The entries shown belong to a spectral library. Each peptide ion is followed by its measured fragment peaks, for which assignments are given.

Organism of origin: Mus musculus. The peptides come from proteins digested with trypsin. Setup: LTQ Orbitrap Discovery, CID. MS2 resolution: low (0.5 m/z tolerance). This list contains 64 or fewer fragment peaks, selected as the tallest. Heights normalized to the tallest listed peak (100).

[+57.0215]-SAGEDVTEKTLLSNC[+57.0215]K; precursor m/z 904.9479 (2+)
421.1	30	y3
456.1	28	?
499.0	27	b5-H2O
508.1	40	y4
517.2	33	b5
598.3	26	b6-H2O
599.3	50	?
613.2	29	?
616.3	36	b6
621.4	55	y5
656.8	23	?
686.5	26	?
699.2	37	b7-H2O
704.4	39	y12^2
717.3	31	b7
734.4	53	y6
739.9	21	?
742.6	21	?
769.2	20	y13^2
785.3	20	?
788.9	26	?
797.2	100	?
808.5	31	?
817.1	19	?
817.8	42	?
818.8	21	?
827.6	32	?
828.6	36	?
832.8	23	y15^2
835.4	62	y7
846.3	21	b8
850.7	23	?
858.9	45	?
860.8	26	?
862.0	20	?
864.7	28	?
865.7	19	?
866.6	24	?
872.2	41	?
873.6	38	?
920.6	20	?
943.5	22	?
963.4	71	y8
964.4	23	y8 iso1
994.9	33	?
1035.4	36	?
1039.3	45	?
1074.3	21	?
1075.4	26	b10
1092.5	77	y9
1152.2	21	?
1176.5	31	?
1188.6	27	b11
1193.4	80	y10
1194.4	34	y10 iso1
1256.6	26	?
1262.5	27	?
1292.3	57	?
1301.6	60	b12
1302.6	36	b12 iso1
1389.8	22	?
1407.3	31	?
1502.5	22	b14
1593.7	37	y14
Confidence: 85%

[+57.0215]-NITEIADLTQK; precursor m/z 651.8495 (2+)
257.2	15	a2 or y2-H2O
270.1	3	?
285.2	17	b2
290.2	4	?
299.2	20	?
300.4	3	?
376.4	11	y3
386.3	3	b3
403.3	4	?
412.3	13	?
413.4	4	?
475.3	6	?
489.4	6	y4
497.2	5	b4-H2O
511.3	6	?
515.3	8	b4
532.3	6	?
533.4	3	?
556.8	3	?
557.5	3	?
596.9	3	?
604.4	18	y5
605.8	7	?
610.6	3	?
611.4	5	b5-NH3
615.9	8	?
616.7	6	?
619.5	4	?
620.4	3	?
625.3	4	?
661.4	4	?
662.4	3	?
675.5	19	y6
682.3	5	b6-NH3
699.3	8	b6
770.6	3	?
772.5	3	?
788.5	15	y7
790.3	27	?
791.4	15	?
792.5	4	?
799.7	3	?
814.3	6	b7
848.8	3	?
889.5	29	?
890.5	17	?
891.4	4	?
898.4	4	?
899.5	5	?
917.5	11	y8
918.5	4	y8 iso1
919.6	3	?
927.3	11	?
1000.5	10	y9-H2O or a9
1001.7	3	?
1002.6	41	?
1003.6	36	?
1004.7	5	?
1018.5	100	y9
1028.3	3	?
1031.6	9	?
1032.6	5	?
1131.6	3	y10
1156.6	3	b10
Confidence: 85%